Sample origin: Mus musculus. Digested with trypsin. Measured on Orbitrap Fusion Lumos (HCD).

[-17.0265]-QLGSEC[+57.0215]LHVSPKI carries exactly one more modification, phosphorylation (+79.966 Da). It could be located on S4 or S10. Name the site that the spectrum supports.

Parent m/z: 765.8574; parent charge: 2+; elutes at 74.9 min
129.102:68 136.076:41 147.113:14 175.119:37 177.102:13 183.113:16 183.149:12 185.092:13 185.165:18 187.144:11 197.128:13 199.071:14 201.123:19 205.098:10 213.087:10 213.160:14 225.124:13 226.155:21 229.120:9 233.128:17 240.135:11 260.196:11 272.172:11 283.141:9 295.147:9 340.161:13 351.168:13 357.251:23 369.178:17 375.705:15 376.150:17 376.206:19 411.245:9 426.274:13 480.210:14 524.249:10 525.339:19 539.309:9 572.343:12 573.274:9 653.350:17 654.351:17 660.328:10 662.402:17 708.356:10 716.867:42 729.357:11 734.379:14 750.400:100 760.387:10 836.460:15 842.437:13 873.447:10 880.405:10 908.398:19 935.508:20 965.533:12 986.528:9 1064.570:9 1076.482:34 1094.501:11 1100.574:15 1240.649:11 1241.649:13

For b4 at 369.178, y4 at 524.249 and b8 at 908.398, S10 gives a match and placement on S4 gives none. With the modification at S10, the peptide reads [-17.0265]-QLGSEC[+57.0215]LHVS[+79.9663]PKI.

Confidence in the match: near certain
Assigned peaks: y2 260.196, y3 357.251, y4 524.249, y6 760.387, y7 873.447, b2 225.124, b4 369.178, b8 908.398, y4-H3PO4 426.274, y5-H3PO4 525.339, y6-H3PO4 662.402, y8-H3PO4 935.508, y9-H3PO4 1064.570, b4-H2O 351.168, b5-H2O 480.210, b10-H3PO4 1076.482, a2 197.128, a8 880.405, p-H3PO4^2 716.867